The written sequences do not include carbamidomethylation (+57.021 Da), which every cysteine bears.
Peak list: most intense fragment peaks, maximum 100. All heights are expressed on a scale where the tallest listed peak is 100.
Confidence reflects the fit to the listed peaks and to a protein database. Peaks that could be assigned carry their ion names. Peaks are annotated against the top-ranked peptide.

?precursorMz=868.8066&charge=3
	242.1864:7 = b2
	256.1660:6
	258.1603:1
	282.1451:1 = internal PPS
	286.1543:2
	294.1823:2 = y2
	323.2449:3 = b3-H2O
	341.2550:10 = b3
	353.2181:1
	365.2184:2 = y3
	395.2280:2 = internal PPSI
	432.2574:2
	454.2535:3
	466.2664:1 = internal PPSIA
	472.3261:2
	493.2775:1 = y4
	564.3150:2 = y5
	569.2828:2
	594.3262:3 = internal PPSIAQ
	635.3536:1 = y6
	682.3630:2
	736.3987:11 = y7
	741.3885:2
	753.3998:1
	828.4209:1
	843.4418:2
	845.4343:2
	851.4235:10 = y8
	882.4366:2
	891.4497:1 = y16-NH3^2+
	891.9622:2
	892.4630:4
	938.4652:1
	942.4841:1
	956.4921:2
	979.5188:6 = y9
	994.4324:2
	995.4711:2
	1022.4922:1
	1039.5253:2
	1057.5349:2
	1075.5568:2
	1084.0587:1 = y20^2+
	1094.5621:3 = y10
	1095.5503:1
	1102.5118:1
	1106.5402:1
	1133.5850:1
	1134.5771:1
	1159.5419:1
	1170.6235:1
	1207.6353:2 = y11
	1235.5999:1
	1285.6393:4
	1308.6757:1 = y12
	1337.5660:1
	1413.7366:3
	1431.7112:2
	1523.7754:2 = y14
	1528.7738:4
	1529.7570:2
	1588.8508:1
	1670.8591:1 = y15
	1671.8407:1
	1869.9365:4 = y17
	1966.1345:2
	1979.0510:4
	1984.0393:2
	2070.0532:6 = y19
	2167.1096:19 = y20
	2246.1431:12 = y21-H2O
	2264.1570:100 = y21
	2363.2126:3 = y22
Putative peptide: LKVPPSIAQFSQTLDKN(+0.98)TAAQAFK (high, 99%)
Modified residues: deamidation on N17
Elemental formula: C118H190N30O36
Theoretical neutral mass: 2603.3959 Da
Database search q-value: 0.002
Observed mass: 2603.398 Da

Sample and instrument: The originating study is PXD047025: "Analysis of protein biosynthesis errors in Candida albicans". Sample organism: Candida albicans. Glass-bead lysis, then 12% SDS-PAGE with 8 gel fractions per lane and in-gel tryptic digestion. C18 nanoLC with a 92 min gradient on a Q Exactive, DDA top-10 HCD. Reinjections used exclusion lists of the most abundant peptides. Sample conditions: strain: T0; genotype: wild type; material: cells; medium: YPD; time: exponential phase (OD 1.0-1.5). The proteins were cleaved with trypsin. Spectrometer: Q Exactive.